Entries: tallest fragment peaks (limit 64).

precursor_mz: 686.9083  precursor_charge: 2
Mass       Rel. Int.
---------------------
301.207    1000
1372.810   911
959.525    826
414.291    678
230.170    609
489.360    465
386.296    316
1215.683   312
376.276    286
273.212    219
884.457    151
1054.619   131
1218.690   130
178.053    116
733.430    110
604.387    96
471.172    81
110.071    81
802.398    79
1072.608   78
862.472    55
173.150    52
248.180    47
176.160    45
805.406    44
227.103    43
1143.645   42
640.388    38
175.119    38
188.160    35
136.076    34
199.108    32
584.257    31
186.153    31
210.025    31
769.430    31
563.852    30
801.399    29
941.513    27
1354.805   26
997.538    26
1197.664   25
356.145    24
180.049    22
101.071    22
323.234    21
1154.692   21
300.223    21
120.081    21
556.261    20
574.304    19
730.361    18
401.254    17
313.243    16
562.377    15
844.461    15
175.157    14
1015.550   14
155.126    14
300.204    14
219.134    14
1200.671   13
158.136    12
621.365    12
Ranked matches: {"[+229.1629]-AIPEEDLK[+229.1629]": "99%"}
PTMs: a TMT 6/10/11-plex tag on the N-terminus and a TMT 6/10/11-plex tag on K8; Molecular formula: C56[13C]8H107N11[15N]2O19; Monoisotopic mass: 1371.8015 Da; Mass error: +0.4 ppm; Matched intensity: 78%; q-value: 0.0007; Order not fixed by the main ion series: none
Fragment annotation: internal PE-CO 199.108; internal PE 227.103; cleaved tag 230.170; a1 273.212; b1 301.207; internal PEE 356.145; y1 376.276; a2 386.296; b2 414.291; internal PEED 471.172; y2 489.360; internal PEEDL 584.257; y3 604.387; b4 640.388; y4 733.430; b5 769.430; y5-H2O 844.461; y5 862.472; b6 884.457; y6-H2O 941.513; y6 959.525; b7 997.538; y7 1072.608; parent 1372.810

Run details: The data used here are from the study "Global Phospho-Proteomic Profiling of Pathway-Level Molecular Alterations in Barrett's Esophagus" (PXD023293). Sampled organism(s): Homo sapiens. Sample details: material: esophageal biopsy; multiplexed: Barrett's esophagus, paired adjacent normal and non-Barrett's control biopsies. Digestion enzyme: trypsin. The mass spectrometer was Q Exactive HF-X. Note that fragments of known charge are reported as if singly charged.